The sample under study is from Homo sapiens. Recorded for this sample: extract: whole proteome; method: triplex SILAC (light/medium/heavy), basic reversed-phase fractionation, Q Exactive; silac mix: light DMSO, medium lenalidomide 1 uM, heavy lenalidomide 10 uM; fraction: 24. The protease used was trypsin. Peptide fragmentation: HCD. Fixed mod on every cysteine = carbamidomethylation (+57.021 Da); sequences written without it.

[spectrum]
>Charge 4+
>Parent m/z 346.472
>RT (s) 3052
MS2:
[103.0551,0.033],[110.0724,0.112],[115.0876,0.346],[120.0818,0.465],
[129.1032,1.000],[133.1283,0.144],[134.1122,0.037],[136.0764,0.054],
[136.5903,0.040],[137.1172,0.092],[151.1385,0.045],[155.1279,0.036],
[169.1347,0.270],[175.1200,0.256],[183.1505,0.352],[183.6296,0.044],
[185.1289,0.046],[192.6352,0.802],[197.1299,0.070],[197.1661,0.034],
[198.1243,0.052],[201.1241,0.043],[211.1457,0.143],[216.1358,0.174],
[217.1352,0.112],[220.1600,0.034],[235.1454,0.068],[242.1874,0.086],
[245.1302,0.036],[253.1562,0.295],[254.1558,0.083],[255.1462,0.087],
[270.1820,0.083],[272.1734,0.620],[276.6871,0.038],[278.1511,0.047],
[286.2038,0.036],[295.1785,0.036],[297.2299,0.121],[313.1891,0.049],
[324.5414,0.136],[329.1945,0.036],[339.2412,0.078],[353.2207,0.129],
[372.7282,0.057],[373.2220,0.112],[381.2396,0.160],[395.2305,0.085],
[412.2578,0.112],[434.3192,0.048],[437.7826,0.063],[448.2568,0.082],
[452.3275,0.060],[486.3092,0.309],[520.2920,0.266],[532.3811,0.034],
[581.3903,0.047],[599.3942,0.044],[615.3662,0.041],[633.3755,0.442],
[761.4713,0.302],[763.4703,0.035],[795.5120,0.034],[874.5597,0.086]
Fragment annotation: 175.1200 -> y(1) | 272.1734 -> y(2) | 136.5903 -> y(2) 2+ | 373.2220 -> y(3) | 520.2920 -> y(4) | 633.3755 -> y(5) | 761.4713 -> y(6) | 381.2396 -> y(6) 2+ | 874.5597 -> y(7) | 437.7826 -> y(7) 2+ | 486.3092 -> y(8) 2+ | 324.5414 -> y(8) 3+ | 216.1358 -> b(2) | 313.1891 -> b(3) | 412.2578 -> b(4) | 255.1462 -> y(2)-NH3 | 615.3662 -> y(5)-H2O | 372.7282 -> y(6)-NH3 2+ | 198.1243 -> b(2)-H2O | 295.1785 -> b(3)-H2O | 395.2305 -> b(4)-NH3 | 169.1347 -> int PV-CO | 183.1505 -> int PL-CO | 197.1299 -> int PV | 211.1457 -> int PL | 242.1874 -> int LK | 339.2412 -> int PLK | 452.3275 -> int PLKL | 599.3942 -> int PLKLF | 120.0818 -> imm. F
Candidate sequences:
1. SKPVPLKLFTPR - very strong
Modified residues: none | Chemical formula: C66H111N17O15 | Intensity explained: 54% | Backbone bonds with an ion: 10 of 11 | From protein: Nucleolar protein 14 (NOP14, P78316)